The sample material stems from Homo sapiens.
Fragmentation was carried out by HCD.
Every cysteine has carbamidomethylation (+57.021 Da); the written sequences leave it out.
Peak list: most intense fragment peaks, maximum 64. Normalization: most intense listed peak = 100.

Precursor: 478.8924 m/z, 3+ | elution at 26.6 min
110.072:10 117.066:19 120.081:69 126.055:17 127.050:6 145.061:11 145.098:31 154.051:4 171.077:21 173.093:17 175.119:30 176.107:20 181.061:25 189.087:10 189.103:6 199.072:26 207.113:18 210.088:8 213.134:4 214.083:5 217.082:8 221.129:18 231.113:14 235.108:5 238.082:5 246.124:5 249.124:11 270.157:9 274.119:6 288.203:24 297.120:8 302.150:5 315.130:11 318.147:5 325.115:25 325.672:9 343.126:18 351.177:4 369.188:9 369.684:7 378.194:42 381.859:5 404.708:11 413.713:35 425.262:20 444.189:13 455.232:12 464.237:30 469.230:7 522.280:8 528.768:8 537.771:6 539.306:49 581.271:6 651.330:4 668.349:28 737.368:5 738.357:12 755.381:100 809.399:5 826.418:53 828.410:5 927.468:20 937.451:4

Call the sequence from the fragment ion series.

At charge 3+, a precursor m/z of 478.8924 gives a neutral mass of 1433.655 Da.

y ladder (C-terminus first), start = water + proton (19.018):
y1 175.119: +156.101 = R
y2 288.203: +113.084 = L/I
y3 425.262: +137.059 = H
y4 539.306: +114.044 = N
y5 668.349: +129.043 = E
y6 755.381: +87.032 = S
y7 826.418: +71.037 = A
y8 927.468: +101.050 = T
Spacing between the final y ion and MH+: 507.19 = a gap that this step does not resolve

So far the sequence reads <gap 507.19>TASENHLR, with masses in place of the unread parts. L is written for L/I.

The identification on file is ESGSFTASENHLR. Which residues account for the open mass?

Gap 507.19 -> ESGSF (507.197)
The whole peptide comes to 1433.654 Da, against 1433.655 measured.

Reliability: 0.99
Labelled peaks:
110.07 → H immonium
117.07 → internal SG-CO
120.08 → F immonium
127.05 → internal SG-H2O
145.06 → internal SG
145.10 → internal TA-CO
173.09 → internal TA
175.12 → y1
189.09 → a2
199.07 → b2-H2O
207.11 → internal SF-CO
213.13 → y3++
217.08 → b2
221.13 → internal FT-CO
231.11 → internal FT-H2O
235.11 → internal SF
249.12 → internal FT
270.16 → y4++
288.20 → y2
325.67 → y5-H2O++
343.13 → b4-H2O
369.19 → y6-H2O++
369.68 → y6-NH3++
378.19 → y6++
404.71 → y7-H2O++
413.71 → y7++
425.26 → y3
455.23 → y8-H2O++
464.24 → y8++
522.28 → y4-NH3
528.77 → y9-H2O++
537.77 → y9++
539.31 → y4
668.35 → y5
737.37 → y6-H2O
738.36 → y6-NH3
755.38 → y6
809.40 → y7-NH3
826.42 → y7
927.47 → y8